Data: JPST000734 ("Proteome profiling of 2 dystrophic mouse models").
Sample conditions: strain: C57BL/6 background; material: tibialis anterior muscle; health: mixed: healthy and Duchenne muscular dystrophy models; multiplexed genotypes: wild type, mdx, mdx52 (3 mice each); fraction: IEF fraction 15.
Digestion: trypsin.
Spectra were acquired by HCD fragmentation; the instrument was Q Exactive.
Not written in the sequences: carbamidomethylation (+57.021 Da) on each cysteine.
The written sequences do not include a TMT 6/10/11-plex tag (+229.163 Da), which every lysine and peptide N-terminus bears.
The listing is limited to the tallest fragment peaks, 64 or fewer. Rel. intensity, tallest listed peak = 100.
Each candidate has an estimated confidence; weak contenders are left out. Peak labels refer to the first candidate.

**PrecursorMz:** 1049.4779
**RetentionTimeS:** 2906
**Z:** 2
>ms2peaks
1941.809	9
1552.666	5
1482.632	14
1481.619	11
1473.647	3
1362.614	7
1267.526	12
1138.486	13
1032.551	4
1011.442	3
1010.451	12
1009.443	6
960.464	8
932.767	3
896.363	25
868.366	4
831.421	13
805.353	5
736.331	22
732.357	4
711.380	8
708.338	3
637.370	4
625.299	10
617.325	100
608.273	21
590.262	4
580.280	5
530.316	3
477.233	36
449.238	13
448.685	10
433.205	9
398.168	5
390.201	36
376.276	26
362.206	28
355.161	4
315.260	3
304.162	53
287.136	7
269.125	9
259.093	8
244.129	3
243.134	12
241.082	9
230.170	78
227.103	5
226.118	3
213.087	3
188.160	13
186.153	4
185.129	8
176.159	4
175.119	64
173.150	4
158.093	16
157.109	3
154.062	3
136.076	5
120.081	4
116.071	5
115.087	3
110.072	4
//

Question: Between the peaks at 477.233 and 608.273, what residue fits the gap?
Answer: Measured gap 131.040 versus residue mass 131.040: a match to methionine (M).

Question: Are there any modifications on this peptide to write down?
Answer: No, there is none to report.

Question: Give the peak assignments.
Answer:
y(1) +R	175.119
y(2) +E	304.162
y(3) +E	433.205
y(5) +AL	617.325
y(6) +D	732.357
y(7) +V	831.421
y(8) +E	960.464
y(11) +CLE	1362.614
b(1) +C	390.201
b(2) +S	477.233
b(3) +M	608.273
b(4) +Q	736.331
b(5) +C	896.363
b(6) +L	1009.443
b(7) +E	1138.486
b(8) +E	1267.526
b(10) +VD	1481.619
b(11) +A	1552.666
y(1)-H2O	157.109
y(1)-NH3	158.093
y(2)-NH3	287.136
y(12)-NH3	1473.647
b(3)-H2O	590.262
a(1)	362.206
a(2)	449.238
a(3)	580.280
a(4)	708.338
a(5)	868.366
AL internal	185.129
EE-H2O internal	241.082
LE internal	243.134
EE internal	259.093
whole tag	230.170
b(10) iso1	1482.632

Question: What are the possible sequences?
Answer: CSMQCLEEVDALEER (0.99)